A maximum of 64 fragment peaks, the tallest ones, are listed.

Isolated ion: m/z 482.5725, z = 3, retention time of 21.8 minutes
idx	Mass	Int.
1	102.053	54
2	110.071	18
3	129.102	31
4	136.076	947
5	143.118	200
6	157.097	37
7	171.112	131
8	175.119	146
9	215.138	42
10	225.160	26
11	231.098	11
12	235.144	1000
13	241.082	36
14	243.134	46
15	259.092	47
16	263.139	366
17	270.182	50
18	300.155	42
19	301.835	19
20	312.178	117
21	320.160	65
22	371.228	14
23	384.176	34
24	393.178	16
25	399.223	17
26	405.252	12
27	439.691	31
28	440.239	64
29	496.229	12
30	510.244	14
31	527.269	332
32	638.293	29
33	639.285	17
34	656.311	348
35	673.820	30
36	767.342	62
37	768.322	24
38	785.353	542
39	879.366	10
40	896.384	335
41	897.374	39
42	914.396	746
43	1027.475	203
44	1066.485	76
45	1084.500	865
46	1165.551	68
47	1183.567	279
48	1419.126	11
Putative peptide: VYVGLEEESQHR (prob. 0.99)
Modified residues: none
Precursor mass error: +0.7 ppm
Backbone bonds with an ion: 11 of 11
Protein match: SEC7 domain-containing protein (SMACR_09048, A0A8S8ZE57)
Protein positions: 1757-1768
Organism: Sordaria macrospora
Observed mass: 1444.696 Da
Fragment matches: 110.07 immonium H, 129.10 int(VG-CO), 136.08 immonium Y, 143.12 int(GL-CO), 157.10 int(VG), 171.11 int(GL), 175.12 y(1), 215.14 int(LE-CO), 231.10 int(EE-CO), 235.14 a(2), 241.08 int(EE-H2O), 243.13 int(LE), 259.09 int(EE), 263.14 b(2), 270.18 int(VGL), 300.16 int(GLE), 312.18 y(2), 320.16 int(YVG), 384.18 y(6)-H2O^2, 393.18 y(6)^2, 399.22 int(VGLE), 440.24 y(3), 510.24 y(4)-NH3, 527.27 y(4), 639.29 y(5)-NH3, 656.31 y(5), 673.82 y(11)^2, 767.34 y(6)-H2O, 768.32 y(6)-NH3, 785.35 y(6), 896.38 y(7)-H2O, 897.37 y(7)-NH3, 914.40 y(7), 1027.48 y(8), 1066.49 y(9)-H2O, 1084.50 y(9), 1165.55 y(10)-H2O, 1183.57 y(10)

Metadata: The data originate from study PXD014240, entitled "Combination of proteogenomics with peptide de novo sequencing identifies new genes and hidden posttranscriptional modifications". The sample was taken from Sordaria macrospora. Sample details: strain: R19027 (wild type); genotype: wild type; genome: PRJNA391581; material: mycelium; time: 7 days; medium: BMM liquid medium; method: trypsin digestion, pH 8. Protease for the digest: trypsin.